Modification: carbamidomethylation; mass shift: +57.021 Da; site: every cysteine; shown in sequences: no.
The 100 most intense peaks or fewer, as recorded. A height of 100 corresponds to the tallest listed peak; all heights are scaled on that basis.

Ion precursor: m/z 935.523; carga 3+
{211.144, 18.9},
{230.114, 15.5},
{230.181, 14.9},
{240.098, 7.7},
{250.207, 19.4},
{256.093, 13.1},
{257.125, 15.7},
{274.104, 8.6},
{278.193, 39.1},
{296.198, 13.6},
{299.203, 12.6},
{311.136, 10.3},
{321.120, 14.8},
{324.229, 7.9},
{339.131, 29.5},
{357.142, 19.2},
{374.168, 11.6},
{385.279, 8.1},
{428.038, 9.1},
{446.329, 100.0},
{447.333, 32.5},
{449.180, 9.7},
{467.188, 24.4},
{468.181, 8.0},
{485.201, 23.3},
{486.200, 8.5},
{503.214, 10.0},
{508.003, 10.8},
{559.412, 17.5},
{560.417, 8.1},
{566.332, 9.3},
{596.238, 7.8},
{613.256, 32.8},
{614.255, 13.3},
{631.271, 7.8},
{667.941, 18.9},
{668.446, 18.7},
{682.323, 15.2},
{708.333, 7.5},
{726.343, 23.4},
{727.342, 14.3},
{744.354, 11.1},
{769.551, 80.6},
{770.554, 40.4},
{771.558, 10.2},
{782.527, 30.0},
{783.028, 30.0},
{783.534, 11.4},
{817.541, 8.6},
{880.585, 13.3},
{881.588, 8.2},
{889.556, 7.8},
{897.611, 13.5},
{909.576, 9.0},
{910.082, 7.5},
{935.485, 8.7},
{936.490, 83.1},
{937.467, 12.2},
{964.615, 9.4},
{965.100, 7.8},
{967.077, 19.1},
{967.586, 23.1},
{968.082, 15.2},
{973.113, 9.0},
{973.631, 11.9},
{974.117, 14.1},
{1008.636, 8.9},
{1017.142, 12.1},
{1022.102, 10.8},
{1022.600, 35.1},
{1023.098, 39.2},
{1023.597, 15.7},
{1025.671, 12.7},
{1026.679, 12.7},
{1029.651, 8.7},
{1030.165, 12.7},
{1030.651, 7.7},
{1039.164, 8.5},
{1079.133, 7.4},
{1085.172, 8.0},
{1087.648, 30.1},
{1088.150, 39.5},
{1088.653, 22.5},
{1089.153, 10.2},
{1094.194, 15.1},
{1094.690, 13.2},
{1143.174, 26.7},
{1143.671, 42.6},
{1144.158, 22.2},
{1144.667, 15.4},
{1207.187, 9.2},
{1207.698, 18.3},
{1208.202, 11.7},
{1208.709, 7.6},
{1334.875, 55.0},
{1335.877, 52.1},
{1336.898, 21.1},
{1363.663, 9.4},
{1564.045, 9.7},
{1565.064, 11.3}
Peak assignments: 250.207 (y2); 446.329 (y4); 559.412 (y5); 769.551 (y7); 385.279 (y7(2+)); 897.611 (y8); 1025.671 (y9); 1334.875 (y12); 667.941 (y12(2+)); 1564.045 (y14); 782.527 (y14(2+)); 967.077 (y17(2+)); 1087.648 (y19(2+)); 274.104 (b3); 503.214 (b5); 631.271 (b6); 744.354 (b7); 880.585 (y8-NH3); 1008.636 (y9-NH3); 1022.102 (y18-H2O(2+)); 1022.600 (y18-NH3(2+)); 1079.133 (y19-NH3(2+)); 1207.187 (y21-NH3(2+)); 256.093 (b3-H2O); 357.142 (b4-H2O); 485.201 (b5-H2O); 613.256 (b6-H2O); 726.343 (b7-H2O); 211.144 (int. PL); 230.114 (int. TQ); 230.181 (int. PK[+4.0251]); 257.125 (int. QQ); 296.198 (int. PVV); 324.229 (int. PIL); 374.168 (int. GSTQ); 566.332 (int. PLVQQ); 447.333 (y4+i); 486.200 (b5-H2O+i); 560.417 (y5+i); 614.255 (b6-H2O+i); 668.446 (y12(2+)+i); 727.342 (b7-H2O+i); 770.554 (y7+i); 771.558 (y7+2i); 783.028 (y14(2+)+i); 783.534 (y14(2+)+2i); 881.588 (y8-NH3+i); 967.586 (y17(2+)+i); 968.082 (y17(2+)+2i); 1023.098 (y18-NH3(2+)+i); 1023.597 (y18-NH3(2+)+2i); 1026.679 (y9+i); 1088.150 (y19(2+)+i); 1088.653 (y19(2+)+2i); 1089.153 (y19(2+)+3i); 1207.698 (y21-NH3(2+)+i); 1208.202 (y21-NH3(2+)+2i); 1208.709 (y21-NH3(2+)+3i); 1335.877 (y12+i)
Sequence: EGSTQQLQTTS[+79.9663]PK[+4.0251]PLVQQPILPVVK[+4.0251] [95%]
Backbone bonds with an ion: 13 of 24; Protein: Isoform 3 of RNA-binding protein 26 (RBM26, Q5T8P6-3); Protein positions: 606-630; Organism: Homo sapiens; Residues whose order the peaks leave open: E1-S3, T4-Q5, T9-S11, P12-K13, P14-V16, P19-I20, P22-V23, V24-K25

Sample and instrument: The material is from Homo sapiens. Recorded for this sample: strain: Jurkat (CD22BBz CAR clone) co-incubated with NALM6; material: cells; time: 15 min co-incubation; extract: phosphopeptides (TiO2 and Fe-NTA enrichment); fraction: high pH fraction 11. The digesting enzyme was trypsin. The mass spectrometer used was Q Exactive HF-X, with HCD as the fragmentation method.